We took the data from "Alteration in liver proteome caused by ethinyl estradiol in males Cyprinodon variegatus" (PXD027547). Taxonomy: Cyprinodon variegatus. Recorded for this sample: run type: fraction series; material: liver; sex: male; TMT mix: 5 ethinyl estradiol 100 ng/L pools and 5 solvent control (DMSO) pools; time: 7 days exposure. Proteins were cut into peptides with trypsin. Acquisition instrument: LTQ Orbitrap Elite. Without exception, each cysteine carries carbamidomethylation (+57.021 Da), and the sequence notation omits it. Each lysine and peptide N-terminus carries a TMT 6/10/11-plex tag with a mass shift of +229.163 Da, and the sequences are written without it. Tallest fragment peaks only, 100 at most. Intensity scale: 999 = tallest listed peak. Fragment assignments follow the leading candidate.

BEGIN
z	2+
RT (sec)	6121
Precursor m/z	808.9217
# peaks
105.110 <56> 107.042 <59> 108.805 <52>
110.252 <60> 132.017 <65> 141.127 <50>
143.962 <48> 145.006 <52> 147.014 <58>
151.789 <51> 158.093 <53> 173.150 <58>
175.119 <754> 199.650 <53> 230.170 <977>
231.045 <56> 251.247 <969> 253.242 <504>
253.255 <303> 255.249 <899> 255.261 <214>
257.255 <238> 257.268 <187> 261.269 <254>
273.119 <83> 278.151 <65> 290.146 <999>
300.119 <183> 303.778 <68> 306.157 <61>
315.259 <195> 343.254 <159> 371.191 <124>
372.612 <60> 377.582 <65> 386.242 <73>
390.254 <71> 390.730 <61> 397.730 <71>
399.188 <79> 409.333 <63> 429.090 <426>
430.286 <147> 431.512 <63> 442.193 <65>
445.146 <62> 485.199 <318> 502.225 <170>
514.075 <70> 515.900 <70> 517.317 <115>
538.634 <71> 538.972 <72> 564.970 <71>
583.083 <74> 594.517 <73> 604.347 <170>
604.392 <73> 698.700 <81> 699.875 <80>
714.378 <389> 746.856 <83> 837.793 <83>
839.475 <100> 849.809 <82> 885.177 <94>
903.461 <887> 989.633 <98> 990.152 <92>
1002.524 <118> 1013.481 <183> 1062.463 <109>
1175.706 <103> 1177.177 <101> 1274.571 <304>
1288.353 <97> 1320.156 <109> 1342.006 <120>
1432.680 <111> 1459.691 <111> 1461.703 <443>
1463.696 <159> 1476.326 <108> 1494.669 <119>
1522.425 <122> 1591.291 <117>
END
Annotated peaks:
m/z 290.146: y2
m/z 230.170: whole tag
m/z 903.461: b7
m/z 175.119: y1
m/z 714.378: y6
m/z 485.199: y4-NH3
m/z 1274.571: y12
m/z 315.259: a1
m/z 300.119: internal-PSD
m/z 1013.481: y9
m/z 502.225: y4
m/z 604.347: b4
m/z 343.254: b1
m/z 430.286: b2
m/z 1002.524: b8
m/z 517.317: b3
m/z 273.119: y2-NH3
m/z 399.188: internal-PSDV
m/z 158.093: y1-NH3
Top hit: LSSSPSDVLPDDR
Certainty: confident
Other candidates: none in contention
Modified residues: only the fixed ones
Calculated monoisotopic mass: 1615.8256 Da
Intensity explained: 41%
Bond coverage: 9 of 12
From protein: Peroxisomal biogenesis factor 11 beta (A0A3Q2DAR2)
Neutral mass: 1615.829 Da
Order not shown by the fragments: P5-D7, P10-D11